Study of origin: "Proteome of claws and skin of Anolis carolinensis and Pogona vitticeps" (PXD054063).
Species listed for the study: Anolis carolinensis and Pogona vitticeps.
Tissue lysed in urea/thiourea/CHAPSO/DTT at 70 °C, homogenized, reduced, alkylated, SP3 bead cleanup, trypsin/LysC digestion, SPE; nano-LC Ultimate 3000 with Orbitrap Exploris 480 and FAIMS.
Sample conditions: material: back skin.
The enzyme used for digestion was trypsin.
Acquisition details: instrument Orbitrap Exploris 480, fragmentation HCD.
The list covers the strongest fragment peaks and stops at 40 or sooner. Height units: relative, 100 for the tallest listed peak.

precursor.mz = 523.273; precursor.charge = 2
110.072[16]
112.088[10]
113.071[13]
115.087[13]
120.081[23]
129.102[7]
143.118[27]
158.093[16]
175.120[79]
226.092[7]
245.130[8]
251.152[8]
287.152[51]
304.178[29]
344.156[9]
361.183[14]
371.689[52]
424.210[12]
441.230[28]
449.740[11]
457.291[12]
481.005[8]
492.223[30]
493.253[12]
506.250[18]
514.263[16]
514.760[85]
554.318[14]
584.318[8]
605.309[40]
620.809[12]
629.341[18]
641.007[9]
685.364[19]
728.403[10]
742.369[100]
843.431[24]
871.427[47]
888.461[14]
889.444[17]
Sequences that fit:
1. FRHLMGER (prob. 99%)
PTMs: none
Formula: C45H72N16O11S
Matched intensity: 78%
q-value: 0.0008
Measured neutral mass: 1044.531 Da
Order taken from the database: none
Peak annotations:
742.369	b_6
514.760	precursor-NH3^2+
175.120	y_1
371.689	b_6^2+
287.152	b_2-NH3
871.427	b_7
605.309	y_5
492.223	y_4
304.178	b_2
441.230	b_3
843.431	a_7
120.081	imm(F)
685.364	b_5
514.263	precursor-H2O^2+
110.072	imm(H)
158.093	y_1-NH3
361.183	y_3
554.318	b_4
424.210	b_3-NH3
449.740	y_7^2+
112.088	imm(R-NH3)
344.156	y_3-NH3
245.130	internal LM
251.152	internal HL